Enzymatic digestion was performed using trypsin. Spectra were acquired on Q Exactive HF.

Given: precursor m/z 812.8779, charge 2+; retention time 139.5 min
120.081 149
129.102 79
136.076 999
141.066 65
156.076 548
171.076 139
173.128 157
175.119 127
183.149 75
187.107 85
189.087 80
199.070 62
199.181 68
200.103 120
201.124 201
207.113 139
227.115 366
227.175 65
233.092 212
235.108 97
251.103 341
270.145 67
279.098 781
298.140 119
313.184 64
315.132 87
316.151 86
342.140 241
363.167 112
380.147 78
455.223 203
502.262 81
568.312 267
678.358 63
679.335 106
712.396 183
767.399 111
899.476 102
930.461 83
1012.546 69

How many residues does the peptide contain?
Its length is 14 residues.

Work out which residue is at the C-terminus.
H, histidine.

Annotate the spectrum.
156.076 (y1), 227.115 (y2), 342.140 (y3), 455.223 (y4), 568.312 (y5), 767.399 (y7), 930.461 (y8), 279.098 (b2), 678.358 (y6-H2O), 679.335 (y6-NH3), 251.103 (a2), 171.076 (internal TS-H2O), 173.128 (internal VT-CO), 189.087 (internal TS), 199.181 (internal LL-CO), 200.103 (internal AQ), 201.124 (internal VT), 207.113 (internal YA-CO), 227.175 (internal LL), 235.108 (internal YA), 298.140 (internal DVT-H2O), 313.184 (internal AQL), 316.151 (internal DVT), 363.167 (internal YAQ), 380.147 (internal SEY), 136.076 (imm Y)

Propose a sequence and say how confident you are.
{"YDVTSEYAQLLDAH": "99%"}

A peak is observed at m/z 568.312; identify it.
The signal at m/z 568.312 is annotated y5: the last 5 residues (LLDAH), charge 1+.

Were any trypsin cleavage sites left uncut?
It has none.

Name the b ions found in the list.
b2.